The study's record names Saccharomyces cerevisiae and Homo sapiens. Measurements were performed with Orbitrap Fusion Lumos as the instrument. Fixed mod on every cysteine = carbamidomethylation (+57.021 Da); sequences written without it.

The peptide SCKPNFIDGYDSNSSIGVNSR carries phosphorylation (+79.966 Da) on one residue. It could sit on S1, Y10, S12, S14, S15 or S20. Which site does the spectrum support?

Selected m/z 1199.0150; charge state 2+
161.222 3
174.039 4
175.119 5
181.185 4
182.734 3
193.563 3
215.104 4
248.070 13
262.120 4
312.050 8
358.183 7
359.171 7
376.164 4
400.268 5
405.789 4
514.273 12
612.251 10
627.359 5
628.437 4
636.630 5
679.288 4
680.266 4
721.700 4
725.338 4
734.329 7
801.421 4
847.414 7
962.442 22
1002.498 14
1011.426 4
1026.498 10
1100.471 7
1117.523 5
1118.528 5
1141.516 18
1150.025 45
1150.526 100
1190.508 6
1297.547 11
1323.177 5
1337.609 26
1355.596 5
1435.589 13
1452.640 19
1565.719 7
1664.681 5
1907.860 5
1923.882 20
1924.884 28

S20 carries the modification: SCKPNFIDGYDSNSSIGVNS[+79.9663]R. The evidence from y5 at 612.251 and y6 at 725.338 fits S20 and not S15. Agreement with y5 at 612.251 and y6 at 725.338 is found for S20 but not for S14. A fit to y5 at 612.251 and y6 at 725.338 is obtained with S20 and not with S12.

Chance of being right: 0.99
Identified fragments: 175.119 -> y1, 612.251 -> y5, 725.338 -> y6, 1100.471 -> y10, 1435.589 -> y13, 1011.426 -> y18^2, 248.070 -> b2, 376.164 -> b3, 734.329 -> b6, 847.414 -> b7, 962.442 -> b8, 1297.547 -> b11, 358.183 -> y3-H3PO4, 514.273 -> y5-H3PO4, 627.359 -> y6-H3PO4, 801.421 -> y8-H3PO4, 1002.498 -> y10-H3PO4, 1117.523 -> y11-H3PO4, 1337.609 -> y13-H3PO4, 1452.640 -> y14-H3PO4, 1565.719 -> y15-H3PO4, 1026.498 -> y19-H3PO4^2, 1150.025 -> prec-H3PO4^2, 1190.508 -> prec-NH3^2, 262.120 -> internal-NF, 359.171 -> internal-PNF, 1118.528 -> y11-H3PO4 iso1, 1150.526 -> prec-H3PO4^2 iso1